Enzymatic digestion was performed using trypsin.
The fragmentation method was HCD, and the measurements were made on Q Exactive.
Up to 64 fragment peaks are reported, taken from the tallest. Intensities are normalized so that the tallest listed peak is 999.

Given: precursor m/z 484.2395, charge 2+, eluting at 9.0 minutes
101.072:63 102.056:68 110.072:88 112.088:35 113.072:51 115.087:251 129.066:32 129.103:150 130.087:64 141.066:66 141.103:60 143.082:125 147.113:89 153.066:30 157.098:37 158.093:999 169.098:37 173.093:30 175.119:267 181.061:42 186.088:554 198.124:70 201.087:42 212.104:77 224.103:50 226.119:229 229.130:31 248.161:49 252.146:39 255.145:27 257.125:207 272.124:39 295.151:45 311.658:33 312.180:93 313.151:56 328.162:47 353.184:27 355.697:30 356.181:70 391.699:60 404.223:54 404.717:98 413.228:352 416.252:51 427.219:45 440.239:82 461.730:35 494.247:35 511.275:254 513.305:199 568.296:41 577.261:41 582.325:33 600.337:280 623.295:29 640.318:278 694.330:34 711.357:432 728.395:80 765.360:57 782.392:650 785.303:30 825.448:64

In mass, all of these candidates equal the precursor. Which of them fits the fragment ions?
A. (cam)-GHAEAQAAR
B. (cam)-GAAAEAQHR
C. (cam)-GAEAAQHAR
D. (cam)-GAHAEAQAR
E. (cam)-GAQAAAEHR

Chosen: B ((cam)-GAAAEAQHR). In terms of matched b and y ions, the counts are 2 for A, 13 for B, 6 for C, 5 for D and 6 for E.

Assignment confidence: 0.85
Assignments:
y1: 175.119
y2: 312.180
y3: 440.239
y4: 511.275
y5: 640.318
y6: 711.357
y6²⁺: 356.181
y7: 782.392
y7²⁺: 391.699
y8²⁺: 427.219
b2: 186.088
b3: 257.125
b4: 328.162
y2-NH3: 295.151
y4-NH3: 494.247
y5-NH3: 623.295
y5-H2O²⁺: 311.658
y6-NH3: 694.330
y7-NH3: 765.360
a2: 158.093
a3: 229.130
AA-CO internal: 115.087
AA internal: 143.082
AE-CO internal: 173.093
AE internal: 201.087
AAE internal: 272.124
imm. Q: 101.072
imm. E: 102.056
imm. H: 110.072
imm. R-NH3: 112.088